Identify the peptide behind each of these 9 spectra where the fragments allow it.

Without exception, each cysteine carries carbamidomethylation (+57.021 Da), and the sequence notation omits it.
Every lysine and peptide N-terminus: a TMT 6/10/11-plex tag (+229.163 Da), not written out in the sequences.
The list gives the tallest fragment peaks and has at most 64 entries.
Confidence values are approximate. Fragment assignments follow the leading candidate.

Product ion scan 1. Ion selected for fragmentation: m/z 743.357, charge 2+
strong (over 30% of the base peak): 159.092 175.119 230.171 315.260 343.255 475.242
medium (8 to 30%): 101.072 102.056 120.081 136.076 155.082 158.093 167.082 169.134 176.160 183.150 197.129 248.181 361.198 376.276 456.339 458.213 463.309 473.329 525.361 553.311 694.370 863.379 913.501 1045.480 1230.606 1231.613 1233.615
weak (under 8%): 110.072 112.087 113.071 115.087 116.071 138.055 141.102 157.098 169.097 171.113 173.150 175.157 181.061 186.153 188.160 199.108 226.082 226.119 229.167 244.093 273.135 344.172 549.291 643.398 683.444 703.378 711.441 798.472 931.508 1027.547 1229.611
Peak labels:
112.087 → imm(R-NH3)
158.093 → y1-NH3
159.092 → imm(W)
175.119 → y1
230.171 → intact tag
315.260 → a1
343.255 → b1
344.172 → y2-NH3
361.198 → y2
456.339 → b2
458.213 → y3-NH3
475.242 → y3
525.361 → b3-H3PO4
694.370 → parent-H3PO4^2
711.441 → b4-H3PO4
798.472 → b5-H3PO4
863.379 → y6
913.501 → b6-H3PO4
1027.547 → b7-H3PO4
1045.480 → y8-H3PO4
Potential peptides:
#1 LLS(ph)WSDNWR [0.98]
Measured neutral mass: 1484.699 Da
Residues the ladder does not order: W4-D6

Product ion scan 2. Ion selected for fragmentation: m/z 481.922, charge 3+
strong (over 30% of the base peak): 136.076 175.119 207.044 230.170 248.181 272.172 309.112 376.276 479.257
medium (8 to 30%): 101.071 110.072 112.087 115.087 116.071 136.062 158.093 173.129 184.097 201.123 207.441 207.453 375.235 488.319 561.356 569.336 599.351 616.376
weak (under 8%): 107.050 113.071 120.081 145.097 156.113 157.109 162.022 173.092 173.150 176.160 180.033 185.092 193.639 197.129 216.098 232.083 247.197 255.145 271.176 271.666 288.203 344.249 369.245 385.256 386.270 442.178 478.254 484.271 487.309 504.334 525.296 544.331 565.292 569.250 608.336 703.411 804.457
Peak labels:
101.071 → imm(Q)
112.087 → imm(R-NH3)
157.109 → y1-H2O
158.093 → y1-NH3
175.119 → y1
193.639 → b1^2
230.170 → intact tag
271.176 → y2-NH3
271.666 → b3-H3PO4^2
288.203 → y2
375.235 → y3
386.270 → b1
488.319 → y4
599.351 → y5-NH3
616.376 → y5
703.411 → y6
804.457 → y7
Potential peptides:
#1 RSS(ph)TSQISLR [0.65]
#2 RS(ph)STSQISLR [0.35]
Positional isomers that this scan does not fully resolve.
Measured neutral mass: 1442.744 Da

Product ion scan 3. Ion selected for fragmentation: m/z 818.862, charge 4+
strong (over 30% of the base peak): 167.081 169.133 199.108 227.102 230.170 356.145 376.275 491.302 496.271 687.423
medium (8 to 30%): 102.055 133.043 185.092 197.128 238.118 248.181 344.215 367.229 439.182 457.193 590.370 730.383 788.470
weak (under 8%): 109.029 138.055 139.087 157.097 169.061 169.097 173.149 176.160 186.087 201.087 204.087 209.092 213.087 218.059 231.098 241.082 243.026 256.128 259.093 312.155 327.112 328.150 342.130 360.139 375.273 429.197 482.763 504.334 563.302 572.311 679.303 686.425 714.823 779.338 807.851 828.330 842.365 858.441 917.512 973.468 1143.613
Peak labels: none
Potential peptides: unassigned
Measured neutral mass: 3271.419 Da

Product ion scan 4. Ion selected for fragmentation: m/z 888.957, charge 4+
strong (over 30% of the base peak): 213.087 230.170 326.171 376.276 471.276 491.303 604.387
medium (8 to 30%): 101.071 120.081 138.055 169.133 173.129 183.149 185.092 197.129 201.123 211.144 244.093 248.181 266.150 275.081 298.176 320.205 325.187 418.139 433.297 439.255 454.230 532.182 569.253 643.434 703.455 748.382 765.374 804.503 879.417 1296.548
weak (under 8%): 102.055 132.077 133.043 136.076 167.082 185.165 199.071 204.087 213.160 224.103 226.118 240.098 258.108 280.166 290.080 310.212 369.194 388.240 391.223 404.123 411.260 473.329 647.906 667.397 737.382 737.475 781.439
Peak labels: none
Potential peptides: unidentified
Measured neutral mass: 3551.799 Da

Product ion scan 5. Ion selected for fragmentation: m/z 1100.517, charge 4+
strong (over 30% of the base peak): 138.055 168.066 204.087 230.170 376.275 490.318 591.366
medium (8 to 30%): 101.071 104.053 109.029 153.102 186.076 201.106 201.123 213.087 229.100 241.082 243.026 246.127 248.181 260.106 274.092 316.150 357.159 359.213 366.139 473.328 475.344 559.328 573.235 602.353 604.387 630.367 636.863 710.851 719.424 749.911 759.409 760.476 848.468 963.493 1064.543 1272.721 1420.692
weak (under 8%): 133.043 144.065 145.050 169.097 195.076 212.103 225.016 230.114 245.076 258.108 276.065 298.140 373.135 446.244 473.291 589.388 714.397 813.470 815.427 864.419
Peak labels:
101.071 → imm(Q)
104.053 → imm(M)
133.043 → imm(C(cam))
230.170 → intact tag
298.140 → int(ISD-H2O)
316.150 → int(ISD)
357.159 → int(PMQ)
359.213 → b1
373.135 → int(QED)
376.275 → y1
446.244 → b2
473.291 → y2-NH3
490.318 → y2
559.328 → b3
573.235 → int(PMQTD)
591.366 → y3
602.353 → b7^2
630.367 → b4
636.863 → b8-H3PO4^2
710.851 → y10^2
719.424 → y4
749.911 → b10-H3PO4^2
759.409 → b5
815.427 → b11-H3PO4^2
848.468 → y5
864.419 → b11^2
963.493 → y6
1064.543 → y7
1272.721 → b8-H3PO4
1420.692 → y10
Potential peptides:
#1 ESIAESKS(ph)PEMSMQEDCISDIAPMQTDEQTNK at M+2 [0.80]
#2 ESIAES(ph)KSPEMSMQEDCISDIAPMQTDEQTNK at M+2 [0.10]
Positional isomers that this scan does not fully resolve.
Measured neutral mass: 4398.039 Da (M+2 peak)

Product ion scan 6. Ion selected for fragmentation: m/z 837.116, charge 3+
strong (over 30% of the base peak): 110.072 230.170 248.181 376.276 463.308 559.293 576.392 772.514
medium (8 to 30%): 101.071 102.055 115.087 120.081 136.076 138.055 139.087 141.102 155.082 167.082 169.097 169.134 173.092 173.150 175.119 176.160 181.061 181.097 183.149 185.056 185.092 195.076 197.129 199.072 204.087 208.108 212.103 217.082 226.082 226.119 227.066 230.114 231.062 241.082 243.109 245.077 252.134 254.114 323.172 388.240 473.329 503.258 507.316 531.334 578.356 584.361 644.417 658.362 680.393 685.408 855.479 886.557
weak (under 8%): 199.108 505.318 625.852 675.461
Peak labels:
101.071 → imm(Q)
230.170 → intact tag
376.276 → y1
388.240 → b2
463.308 → y2
576.392 → y3
584.361 → b4
675.461 → y4
685.408 → b5
772.514 → y5
855.479 → b7-H3PO4
886.557 → y6
Potential peptides:
#1 ASPVTTS(ph)PTAATTQNPVLSK [0.70]
#2 ASPVTT(ph)SPTAATTQNPVLSK [0.25]
Positional isomers that this scan does not fully resolve.
Measured neutral mass: 2508.326 Da

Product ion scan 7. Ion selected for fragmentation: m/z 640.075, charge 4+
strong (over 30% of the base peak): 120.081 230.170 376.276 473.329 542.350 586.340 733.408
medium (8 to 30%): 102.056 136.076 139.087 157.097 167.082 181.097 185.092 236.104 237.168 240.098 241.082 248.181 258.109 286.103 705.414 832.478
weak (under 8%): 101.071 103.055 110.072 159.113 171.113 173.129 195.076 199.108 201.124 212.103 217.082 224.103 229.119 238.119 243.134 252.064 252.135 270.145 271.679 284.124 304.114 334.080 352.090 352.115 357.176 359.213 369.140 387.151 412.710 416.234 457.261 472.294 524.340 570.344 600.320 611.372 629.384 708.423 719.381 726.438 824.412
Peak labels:
101.071 → imm(Q)
102.056 → imm(E)
120.081 → imm(F)
157.097 → int(PS-CO)
167.082 → int(PS-H2O)
173.129 → int(VT-CO)
185.092 → int(PS)
201.124 → int(VT)
217.082 → int(TD)
229.119 → int(VE)
230.170 → intact tag
237.168 → y2^2
240.098 → int(EQ-H2O)
243.134 → int(EL)
258.109 → int(EQ)
271.679 → y3-H3PO4^2
286.103 → int(TDS-H2O)
304.114 → int(TDS)
334.080 → int(PSS(ph)-H2O)
352.090 → int(PSS(ph))
357.176 → int(VEQ)
359.213 → b1
369.140 → int(EQE-H2O)
376.276 → y1
387.151 → int(EQE)
412.710 → y5^2
472.294 → b2
473.329 → y2
542.350 → y3-H3PO4
586.340 → b3
629.384 → y4-H3PO4
705.414 → a4
726.438 → y5-H3PO4
733.408 → b4
824.412 → y5
832.478 → b5
Potential peptides:
#1 ELNFVTDSVEQELPSS(ph)PK [0.98]
Measured neutral mass: 2556.271 Da
Residues the ladder does not order: T6-L13, P14-S16

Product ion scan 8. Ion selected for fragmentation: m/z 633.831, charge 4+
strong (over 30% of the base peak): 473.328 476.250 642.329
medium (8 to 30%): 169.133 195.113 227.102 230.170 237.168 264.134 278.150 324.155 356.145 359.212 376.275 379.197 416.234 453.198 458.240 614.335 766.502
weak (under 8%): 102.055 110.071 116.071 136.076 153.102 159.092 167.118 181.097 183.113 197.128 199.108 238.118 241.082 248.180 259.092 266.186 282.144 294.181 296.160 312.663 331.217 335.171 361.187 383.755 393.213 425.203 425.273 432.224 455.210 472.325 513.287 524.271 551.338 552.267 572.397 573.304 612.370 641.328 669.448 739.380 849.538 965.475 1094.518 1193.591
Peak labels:
102.055 → imm(E)
167.118 → int(PP-CO)
169.133 → int(VP-CO)
181.097 → int(PT-H2O)
195.113 → int(PP)
197.128 → int(VP)
199.108 → int(PT)
227.102 → int(PE)
230.170 → intact tag
237.168 → y2^2
241.082 → int(EE-H2O)
259.092 → int(EE)
278.150 → int(PPT-H2O)
294.181 → int(VPP)
296.160 → int(PPT)
324.155 → int(PEP)
331.217 → a1
356.145 → int(PEE)
359.212 → b1
376.275 → y1
383.755 → y5^2
393.213 → int(PPPT)
416.234 → b2
425.273 → y6-H3PO4^2
453.198 → int(EPPE)
455.210 → int(PEEV)
473.328 → y2
513.287 → b3
552.267 → int(PPEEV)
572.397 → y3
614.335 → a4
642.329 → b4
669.448 → y4
739.380 → b5
766.502 → y5
849.538 → y6-H3PO4
965.475 → b7
1094.518 → b8
1193.591 → b9
Potential peptides:
#1 EGPEPPEEVPPPTT(ph)PPVPK [0.95]
Measured neutral mass: 2531.295 Da
Residues the ladder does not order: P6-E7, P10-T14

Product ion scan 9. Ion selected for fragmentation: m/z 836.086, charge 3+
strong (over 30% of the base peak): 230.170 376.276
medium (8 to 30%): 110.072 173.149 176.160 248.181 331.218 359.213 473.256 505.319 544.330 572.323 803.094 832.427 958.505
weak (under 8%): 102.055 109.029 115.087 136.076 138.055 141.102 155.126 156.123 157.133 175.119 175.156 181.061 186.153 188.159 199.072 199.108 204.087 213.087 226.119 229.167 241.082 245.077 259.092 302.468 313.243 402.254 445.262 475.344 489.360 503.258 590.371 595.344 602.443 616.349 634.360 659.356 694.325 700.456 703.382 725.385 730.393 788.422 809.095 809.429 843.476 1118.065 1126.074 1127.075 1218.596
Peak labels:
102.055 → imm(E)
230.170 → intact tag
241.082 → int(EE-H2O)
259.092 → int(EE)
331.218 → a1
359.213 → b1
376.276 → y1
445.262 → a2
473.256 → b2
505.319 → y2
544.330 → a3
572.323 → b3
595.344 → y6-H3PO4^2
616.349 → y3-H2O
634.360 → y3
659.356 → b4
703.382 → y4-H3PO4
725.385 → y8-H3PO4^2
730.393 → b5
788.422 → b10^2
803.094 → parent-H3PO4^3
832.427 → y5-H3PO4
843.476 → b6
958.505 → b7
1218.596 → b9
Potential peptides:
#1 ENVSALDMEKES(ph)EEK at M+1 [0.99]
Measured neutral mass: 2505.236 Da (M+1 peak)
Residues the ladder does not order: M8-E9, E11-S12

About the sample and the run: Taxonomy: Homo sapiens. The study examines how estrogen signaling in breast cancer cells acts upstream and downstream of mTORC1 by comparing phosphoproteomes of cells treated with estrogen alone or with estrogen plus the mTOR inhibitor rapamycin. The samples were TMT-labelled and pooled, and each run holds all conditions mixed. What were the spectra measured on? Q Exactive.